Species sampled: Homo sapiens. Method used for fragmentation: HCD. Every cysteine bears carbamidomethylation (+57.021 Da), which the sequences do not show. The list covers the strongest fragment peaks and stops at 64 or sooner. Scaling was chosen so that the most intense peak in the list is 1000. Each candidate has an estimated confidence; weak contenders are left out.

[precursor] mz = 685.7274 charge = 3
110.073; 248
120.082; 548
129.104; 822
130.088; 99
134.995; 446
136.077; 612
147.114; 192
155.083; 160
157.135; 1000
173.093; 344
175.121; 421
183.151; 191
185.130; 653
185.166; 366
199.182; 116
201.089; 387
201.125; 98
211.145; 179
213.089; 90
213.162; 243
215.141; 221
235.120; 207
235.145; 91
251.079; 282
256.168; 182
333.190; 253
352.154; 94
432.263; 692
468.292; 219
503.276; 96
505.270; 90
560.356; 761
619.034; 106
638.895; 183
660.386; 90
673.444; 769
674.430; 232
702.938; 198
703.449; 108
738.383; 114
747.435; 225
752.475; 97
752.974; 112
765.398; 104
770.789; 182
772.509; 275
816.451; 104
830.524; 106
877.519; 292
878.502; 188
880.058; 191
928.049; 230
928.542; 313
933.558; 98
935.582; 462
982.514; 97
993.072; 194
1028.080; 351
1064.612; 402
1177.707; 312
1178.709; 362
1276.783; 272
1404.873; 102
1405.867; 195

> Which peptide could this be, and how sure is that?
AETSYVKVLEYVIKVSAR
How sure: confident
Other possibilities: -

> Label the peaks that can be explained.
{"imm. Y": 136.077, "a2": 173.093, "y1": 175.121, "int(VL-CO)": 185.166, "b2": 201.089, "int(VL)": 213.162, "y3": 333.190, "int(TSY)": 352.154, "y4": 432.263, "y8++": 468.292, "int(VLEY)": 505.270, "y5": 560.356, "y16+++": 619.034, "y11++": 638.895, "y6": 673.444, "y12++": 702.938, "y13++": 752.475, "y13++ iso1": 752.974, "y7": 772.509, "y15++": 877.519, "y16++": 928.049, "y8": 935.582, "y9": 1064.612, "y10": 1177.707, "y10 iso1": 1178.709, "y11": 1276.783, "y12": 1404.873}